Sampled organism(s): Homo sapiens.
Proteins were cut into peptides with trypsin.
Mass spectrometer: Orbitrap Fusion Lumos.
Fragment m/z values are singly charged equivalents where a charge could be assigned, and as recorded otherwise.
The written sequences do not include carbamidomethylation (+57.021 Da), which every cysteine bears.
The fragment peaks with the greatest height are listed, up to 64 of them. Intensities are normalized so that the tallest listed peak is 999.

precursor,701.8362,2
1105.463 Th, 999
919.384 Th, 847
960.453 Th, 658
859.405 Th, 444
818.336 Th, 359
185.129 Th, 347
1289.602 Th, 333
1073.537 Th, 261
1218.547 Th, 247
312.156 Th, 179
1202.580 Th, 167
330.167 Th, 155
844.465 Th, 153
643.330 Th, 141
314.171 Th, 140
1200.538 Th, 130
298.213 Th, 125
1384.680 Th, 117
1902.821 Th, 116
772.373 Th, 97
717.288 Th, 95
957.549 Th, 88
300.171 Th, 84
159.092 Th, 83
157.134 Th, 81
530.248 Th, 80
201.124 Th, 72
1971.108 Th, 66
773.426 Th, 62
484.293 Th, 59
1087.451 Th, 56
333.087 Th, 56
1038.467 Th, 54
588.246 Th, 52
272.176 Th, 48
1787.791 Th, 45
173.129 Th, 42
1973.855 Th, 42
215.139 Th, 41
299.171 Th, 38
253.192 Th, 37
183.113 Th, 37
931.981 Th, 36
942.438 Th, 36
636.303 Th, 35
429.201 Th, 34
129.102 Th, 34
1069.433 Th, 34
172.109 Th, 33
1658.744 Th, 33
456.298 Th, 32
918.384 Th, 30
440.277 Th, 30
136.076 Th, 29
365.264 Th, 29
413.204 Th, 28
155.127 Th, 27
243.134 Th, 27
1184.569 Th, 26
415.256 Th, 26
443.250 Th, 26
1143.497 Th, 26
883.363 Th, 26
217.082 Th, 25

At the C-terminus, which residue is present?
R, that is, arginine.

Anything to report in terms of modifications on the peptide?
Yes, the following: a heavy SILAC label on R11.

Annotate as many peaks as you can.
299.171 y2; 588.246 y4; 717.288 y5; 818.336 y6; 919.384 y7; 1105.463 y8; 185.129 b2; 298.213 b3; 484.293 b4; 1218.547 b10; 1087.451 y8-18; 1200.538 b10-18; 157.134 a2; 456.298 a4; 272.176 internal IW-28; 300.171 internal IW; 159.092 immonium W

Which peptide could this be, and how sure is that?
IAIWTTECENR(+10.01)
Confidence in the match: 99%
Also possible: none found

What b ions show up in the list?
b2, b3, b4 and b10.

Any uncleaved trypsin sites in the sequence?
The peptide contains none.